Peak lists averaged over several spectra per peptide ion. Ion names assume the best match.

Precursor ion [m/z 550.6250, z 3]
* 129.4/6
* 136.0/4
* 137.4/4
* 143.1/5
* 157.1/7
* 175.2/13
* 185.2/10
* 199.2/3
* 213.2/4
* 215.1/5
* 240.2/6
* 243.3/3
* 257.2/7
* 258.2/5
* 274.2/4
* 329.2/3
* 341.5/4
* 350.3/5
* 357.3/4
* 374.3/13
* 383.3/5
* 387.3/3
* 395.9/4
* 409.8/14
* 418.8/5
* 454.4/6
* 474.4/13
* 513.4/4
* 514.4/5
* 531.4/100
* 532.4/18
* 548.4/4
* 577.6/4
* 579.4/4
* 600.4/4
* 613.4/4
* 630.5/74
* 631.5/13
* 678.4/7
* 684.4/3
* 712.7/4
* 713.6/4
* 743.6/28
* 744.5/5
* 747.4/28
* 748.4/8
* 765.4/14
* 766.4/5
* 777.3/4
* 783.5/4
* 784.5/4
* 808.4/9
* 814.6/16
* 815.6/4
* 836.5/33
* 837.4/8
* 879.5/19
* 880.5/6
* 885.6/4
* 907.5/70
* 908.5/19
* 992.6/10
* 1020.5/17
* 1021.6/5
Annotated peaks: 175.2 [y1]; 274.2 [y2]; 329.2 [b3]; 383.3 [b7(2+)]; 387.3 [y3]; 409.8 [b8-H2O(2+)]; 418.8 [b8(2+)]; 454.4 [b9(2+)]; 474.4 [y4]; 531.4 [y5]; 532.4 [y5 isotope]; 630.5 [y6]; 631.5 [y6 isotope]; 678.4 [b6]; 743.6 [y7]; 744.5 [y7 isotope]; 747.4 [b7-H2O or y15(2+)]; 765.4 [b7]; 766.4 [b7 isotope]; 808.4 [a8]; 814.6 [y8]; 815.6 [y8 isotope]; 836.5 [b8]; 837.4 [b8 isotope]; 879.5 [a9]; 885.6 [y9]; 907.5 [b9]; 908.5 [b9 isotope]; 992.6 [a10]; 1020.5 [b10]; 1021.6 [b10 isotope]
Interpretation: RDGSDFSAAIVGSLVR
Est. probability: 99%
Elemental formula: C70H116N22O24; Theoretical neutral mass: 1648.8533 Da

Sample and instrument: Origin (species): Zea mays. The method of fragmentation was HCD. MS2 resolution: low (0.5 m/z tolerance).